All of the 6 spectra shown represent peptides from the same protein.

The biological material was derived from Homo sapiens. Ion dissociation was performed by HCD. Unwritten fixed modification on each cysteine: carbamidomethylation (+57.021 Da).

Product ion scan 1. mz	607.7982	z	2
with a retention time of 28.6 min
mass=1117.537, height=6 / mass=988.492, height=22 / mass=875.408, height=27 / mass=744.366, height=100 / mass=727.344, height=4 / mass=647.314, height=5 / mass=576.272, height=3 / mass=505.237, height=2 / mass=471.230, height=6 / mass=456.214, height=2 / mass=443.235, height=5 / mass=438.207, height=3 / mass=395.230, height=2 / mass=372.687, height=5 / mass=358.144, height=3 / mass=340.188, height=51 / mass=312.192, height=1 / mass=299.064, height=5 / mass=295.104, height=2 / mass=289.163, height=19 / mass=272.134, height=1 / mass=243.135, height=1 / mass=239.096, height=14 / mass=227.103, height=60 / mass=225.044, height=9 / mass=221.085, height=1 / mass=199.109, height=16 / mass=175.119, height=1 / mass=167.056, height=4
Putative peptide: PEIMPAATDNR (99%)
Labelled peaks:
m/z 175.119: y1
m/z 289.163: y2
m/z 505.237: y4
m/z 576.272: y5
m/z 647.314: y6
m/z 744.366: y7
m/z 372.687: y7^2+
m/z 875.408: y8
m/z 438.207: y8^2+
m/z 988.492: y9
m/z 1117.537: y10
m/z 227.103: b2
m/z 340.188: b3
m/z 471.230: b4
m/z 272.134: y2-17
m/z 727.344: y7-17
m/z 199.109: a2
m/z 312.192: a3
m/z 443.235: a4
m/z 243.135: internal EI
m/z 456.214: internal PAATD

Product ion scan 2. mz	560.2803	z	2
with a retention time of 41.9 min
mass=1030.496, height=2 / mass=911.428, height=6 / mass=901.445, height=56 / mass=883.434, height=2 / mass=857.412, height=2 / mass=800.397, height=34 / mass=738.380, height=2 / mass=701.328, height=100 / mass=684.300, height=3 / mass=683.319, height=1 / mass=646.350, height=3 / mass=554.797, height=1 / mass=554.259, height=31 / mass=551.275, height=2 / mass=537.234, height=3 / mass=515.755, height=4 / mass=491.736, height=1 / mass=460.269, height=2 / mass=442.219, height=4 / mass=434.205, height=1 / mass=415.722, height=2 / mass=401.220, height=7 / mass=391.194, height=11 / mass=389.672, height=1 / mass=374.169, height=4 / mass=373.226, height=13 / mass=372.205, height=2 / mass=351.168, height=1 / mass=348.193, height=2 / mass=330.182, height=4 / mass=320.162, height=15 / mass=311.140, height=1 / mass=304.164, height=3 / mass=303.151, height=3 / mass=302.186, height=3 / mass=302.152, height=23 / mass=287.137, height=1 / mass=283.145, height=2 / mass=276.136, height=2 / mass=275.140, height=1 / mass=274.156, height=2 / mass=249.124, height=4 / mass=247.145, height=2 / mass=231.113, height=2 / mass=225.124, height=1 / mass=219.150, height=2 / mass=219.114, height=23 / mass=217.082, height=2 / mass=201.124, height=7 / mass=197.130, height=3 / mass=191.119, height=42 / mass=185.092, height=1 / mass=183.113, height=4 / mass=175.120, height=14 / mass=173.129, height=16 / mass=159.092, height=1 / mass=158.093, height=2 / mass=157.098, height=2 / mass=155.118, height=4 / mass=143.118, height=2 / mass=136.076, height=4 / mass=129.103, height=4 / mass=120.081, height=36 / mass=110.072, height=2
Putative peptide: AFTVFYSER (99%)
Labelled peaks:
m/z 175.120: y1
m/z 304.164: y2
m/z 391.194: y3
m/z 554.259: y4
m/z 701.328: y5
m/z 351.168: y5^2+
m/z 800.397: y6
m/z 901.445: y7
m/z 219.114: b2
m/z 320.162: b3
m/z 158.093: y1-17
m/z 287.137: y2-17
m/z 374.169: y3-17
m/z 537.234: y4-17
m/z 683.319: y5-18
m/z 684.300: y5-17
m/z 883.434: y7-18
m/z 442.219: y7-18^2+
m/z 1030.496: y8-18
m/z 515.755: y8-18^2+
m/z 302.152: b3-18
m/z 401.220: b4-18
m/z 191.119: a2
m/z 551.275: precursor-18^2+
m/z 173.129: internal TV-28
m/z 183.113: internal TV-18
m/z 201.124: internal TV
m/z 217.082: internal SE
m/z 219.150: internal VF-28
m/z 231.113: internal FT-18
m/z 247.145: internal VF
m/z 249.124: internal FT
m/z 283.145: internal FY-28
m/z 311.140: internal FY
m/z 330.182: internal FTV-18
m/z 348.193: internal FTV
m/z 120.081: Imm-F
m/z 136.076: Imm-Y

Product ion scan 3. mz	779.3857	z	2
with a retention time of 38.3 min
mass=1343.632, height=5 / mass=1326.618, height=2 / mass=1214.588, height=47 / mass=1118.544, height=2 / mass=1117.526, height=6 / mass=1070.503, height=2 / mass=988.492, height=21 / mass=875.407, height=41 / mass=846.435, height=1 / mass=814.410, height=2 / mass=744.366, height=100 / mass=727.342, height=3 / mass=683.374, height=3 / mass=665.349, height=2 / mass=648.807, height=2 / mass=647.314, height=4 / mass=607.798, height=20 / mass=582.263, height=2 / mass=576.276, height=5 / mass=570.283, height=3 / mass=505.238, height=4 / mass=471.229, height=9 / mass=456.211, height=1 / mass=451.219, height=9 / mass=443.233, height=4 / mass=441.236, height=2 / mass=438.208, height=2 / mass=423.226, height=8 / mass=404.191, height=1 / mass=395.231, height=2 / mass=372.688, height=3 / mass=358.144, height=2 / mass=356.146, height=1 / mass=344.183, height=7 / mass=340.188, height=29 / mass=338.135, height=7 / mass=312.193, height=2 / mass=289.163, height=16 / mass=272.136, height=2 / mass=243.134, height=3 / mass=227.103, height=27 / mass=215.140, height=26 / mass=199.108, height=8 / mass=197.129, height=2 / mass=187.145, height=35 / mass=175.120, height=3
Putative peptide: TLEPEIMPAATDNR (99%)
Labelled peaks:
m/z 175.120: y1
m/z 289.163: y2
m/z 404.191: y3
m/z 505.238: y4
m/z 576.276: y5
m/z 647.314: y6
m/z 744.366: y7
m/z 372.688: y7^2+
m/z 875.407: y8
m/z 438.208: y8^2+
m/z 988.492: y9
m/z 1117.526: y10
m/z 1214.588: y11
m/z 607.798: y11^2+
m/z 1343.632: y12
m/z 215.140: b2
m/z 344.183: b3
m/z 441.236: b4
m/z 570.283: b5
m/z 814.410: b7
m/z 272.136: y2-17
m/z 727.342: y7-17
m/z 197.129: b2-18
m/z 423.226: b4-18
m/z 665.349: b6-18
m/z 187.145: a2
m/z 199.108: internal EP-28
m/z 227.103: internal EP
m/z 243.134: internal LE
m/z 338.135: internal EPE-18
m/z 340.188: internal LEP
m/z 356.146: internal EPE
m/z 456.211: internal PAATD
m/z 471.229: internal PEIM

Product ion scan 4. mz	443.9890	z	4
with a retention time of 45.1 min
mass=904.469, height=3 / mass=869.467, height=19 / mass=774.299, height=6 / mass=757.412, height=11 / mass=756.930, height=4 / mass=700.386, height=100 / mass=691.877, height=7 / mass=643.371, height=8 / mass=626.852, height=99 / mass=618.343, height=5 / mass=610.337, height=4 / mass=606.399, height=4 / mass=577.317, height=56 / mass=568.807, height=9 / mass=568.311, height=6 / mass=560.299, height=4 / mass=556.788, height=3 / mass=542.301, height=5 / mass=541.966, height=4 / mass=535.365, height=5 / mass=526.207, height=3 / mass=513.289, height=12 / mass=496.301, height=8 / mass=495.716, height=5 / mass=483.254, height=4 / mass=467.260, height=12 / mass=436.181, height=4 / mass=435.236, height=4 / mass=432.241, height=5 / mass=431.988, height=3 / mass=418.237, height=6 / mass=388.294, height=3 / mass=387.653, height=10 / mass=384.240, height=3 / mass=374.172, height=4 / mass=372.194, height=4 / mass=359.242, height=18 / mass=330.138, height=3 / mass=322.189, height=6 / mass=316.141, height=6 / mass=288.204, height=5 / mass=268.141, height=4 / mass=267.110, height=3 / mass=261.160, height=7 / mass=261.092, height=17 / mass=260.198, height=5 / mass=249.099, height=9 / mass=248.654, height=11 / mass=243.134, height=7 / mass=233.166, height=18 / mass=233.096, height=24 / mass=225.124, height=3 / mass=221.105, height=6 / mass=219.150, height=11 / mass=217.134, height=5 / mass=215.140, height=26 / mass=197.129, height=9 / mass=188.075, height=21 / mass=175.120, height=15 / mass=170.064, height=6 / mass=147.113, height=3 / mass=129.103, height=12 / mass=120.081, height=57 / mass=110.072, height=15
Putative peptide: MELFVQRPEFHALR (99%)
Labelled peaks:
m/z 175.120: y1
m/z 288.204: y2
m/z 359.242: y3
m/z 496.301: y4
m/z 248.654: y4^2+
m/z 643.371: y5
m/z 322.189: y5^2+
m/z 869.467: y7
m/z 435.236: y7^2+
m/z 513.289: y8^2+
m/z 577.317: y9^2+
m/z 626.852: y10^2+
m/z 418.237: y10^3+
m/z 700.386: y11^2+
m/z 467.260: y11^3+
m/z 756.930: y12^2+
m/z 261.092: b2
m/z 374.172: b3
m/z 904.469: b7
m/z 568.311: y9-18^2+
m/z 568.807: y9-17^2+
m/z 618.343: y10-17^2+
m/z 691.877: y11-17^2+
m/z 556.788: b9-18^2+
m/z 233.096: a2
m/z 215.140: internal EL-28
m/z 225.124: internal EL-18
m/z 233.166: internal LF-28
m/z 243.134: internal EL
m/z 261.160: internal LF
m/z 384.240: internal VQR
m/z 110.072: Imm-H
m/z 120.081: Imm-F

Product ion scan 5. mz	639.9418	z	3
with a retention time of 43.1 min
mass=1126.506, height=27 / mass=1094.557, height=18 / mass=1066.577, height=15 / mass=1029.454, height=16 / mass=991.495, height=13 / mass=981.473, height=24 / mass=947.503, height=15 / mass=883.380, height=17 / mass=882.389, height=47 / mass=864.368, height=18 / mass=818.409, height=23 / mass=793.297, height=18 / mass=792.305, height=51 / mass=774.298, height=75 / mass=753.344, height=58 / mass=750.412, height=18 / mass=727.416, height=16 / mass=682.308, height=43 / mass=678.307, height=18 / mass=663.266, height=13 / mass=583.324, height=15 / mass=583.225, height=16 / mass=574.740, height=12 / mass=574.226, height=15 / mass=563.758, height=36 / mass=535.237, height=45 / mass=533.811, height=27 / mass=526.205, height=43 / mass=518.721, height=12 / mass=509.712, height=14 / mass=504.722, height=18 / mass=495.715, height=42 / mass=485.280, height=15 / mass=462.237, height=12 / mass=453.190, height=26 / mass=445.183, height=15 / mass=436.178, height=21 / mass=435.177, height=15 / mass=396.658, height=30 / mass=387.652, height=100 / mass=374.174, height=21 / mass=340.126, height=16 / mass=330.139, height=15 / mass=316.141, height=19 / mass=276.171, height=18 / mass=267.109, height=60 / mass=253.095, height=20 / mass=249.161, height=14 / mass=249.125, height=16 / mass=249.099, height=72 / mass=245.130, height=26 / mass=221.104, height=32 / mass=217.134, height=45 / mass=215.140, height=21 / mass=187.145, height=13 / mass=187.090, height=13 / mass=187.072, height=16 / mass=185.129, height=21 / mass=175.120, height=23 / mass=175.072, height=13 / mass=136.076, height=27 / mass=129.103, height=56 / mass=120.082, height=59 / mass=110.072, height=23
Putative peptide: EHWSHDPFEAFKDSEG (99%)
Labelled peaks:
m/z 535.237: y5
m/z 682.308: y6
m/z 753.344: y7
m/z 882.389: y8
m/z 1029.454: y9
m/z 1126.506: y10
m/z 563.758: y10^2+
m/z 267.109: b2
m/z 453.190: b3
m/z 792.305: b6
m/z 396.658: b6^2+
m/z 445.183: b7^2+
m/z 518.721: b8^2+
m/z 187.072: y2-18
m/z 864.368: y8-18
m/z 249.099: b2-18
m/z 435.177: b3-18
m/z 330.139: b5-18^2+
m/z 774.298: b6-18
m/z 387.652: b6-18^2+
m/z 436.178: b7-18^2+
m/z 509.712: b8-18^2+
m/z 217.134: internal PF-28
m/z 245.130: internal PF
m/z 253.095: internal HD
m/z 276.171: internal FK
m/z 340.126: internal SHD
m/z 374.174: internal PFE
m/z 462.237: internal AFKD
m/z 526.205: internal WSHD
m/z 110.072: Imm-H
m/z 120.082: Imm-F

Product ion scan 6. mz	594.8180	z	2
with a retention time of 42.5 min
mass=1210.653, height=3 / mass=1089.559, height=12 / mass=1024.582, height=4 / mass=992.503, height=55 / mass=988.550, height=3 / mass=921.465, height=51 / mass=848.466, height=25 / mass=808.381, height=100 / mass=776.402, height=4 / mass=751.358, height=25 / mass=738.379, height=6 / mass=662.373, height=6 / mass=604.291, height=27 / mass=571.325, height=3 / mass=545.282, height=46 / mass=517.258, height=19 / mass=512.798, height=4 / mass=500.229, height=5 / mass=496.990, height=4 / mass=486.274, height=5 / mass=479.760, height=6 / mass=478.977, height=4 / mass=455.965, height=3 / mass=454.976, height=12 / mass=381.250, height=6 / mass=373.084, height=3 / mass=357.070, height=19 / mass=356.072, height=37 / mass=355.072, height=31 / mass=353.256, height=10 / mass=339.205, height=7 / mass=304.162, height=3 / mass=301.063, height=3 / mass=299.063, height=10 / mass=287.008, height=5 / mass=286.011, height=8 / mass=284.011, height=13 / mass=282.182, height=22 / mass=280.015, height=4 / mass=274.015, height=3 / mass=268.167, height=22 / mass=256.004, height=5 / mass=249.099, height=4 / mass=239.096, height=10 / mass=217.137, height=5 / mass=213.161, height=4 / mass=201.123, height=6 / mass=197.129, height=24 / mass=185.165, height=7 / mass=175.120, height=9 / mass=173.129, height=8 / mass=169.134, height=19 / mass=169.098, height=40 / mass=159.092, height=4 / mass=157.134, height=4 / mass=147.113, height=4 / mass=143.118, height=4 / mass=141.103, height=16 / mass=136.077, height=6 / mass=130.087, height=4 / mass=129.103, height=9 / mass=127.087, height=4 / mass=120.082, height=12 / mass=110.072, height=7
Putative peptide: VPALGFSPMNR (99%)
Labelled peaks:
m/z 175.120: y1
m/z 517.258: y4
m/z 604.291: y5
m/z 751.358: y6
m/z 808.381: y7
m/z 921.465: y8
m/z 992.503: y9
m/z 1089.559: y10
m/z 545.282: y10^2+
m/z 197.129: b2
m/z 268.167: b3
m/z 381.250: b4
m/z 500.229: y4-17
m/z 169.134: a2
m/z 353.256: a4
m/z 141.103: internal PA-28
m/z 169.098: internal PA
m/z 282.182: internal PAL
m/z 339.205: internal PALG
m/z 486.274: internal PALGF
m/z 120.082: Imm-F

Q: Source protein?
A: Aminoacylase-1 (ACY1, Q03154).

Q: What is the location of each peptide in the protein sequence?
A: EHWSHDPFEAFKDSEG (89-104), MELFVQRPEFHALR (155-168), AFTVFYSER (183-191), TLEPEIMPAATDNR (337-350), PEIMPAATDNR (340-350), VPALGFSPMNR (357-367).

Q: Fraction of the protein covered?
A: 16% of the protein: 64 of 408 residues.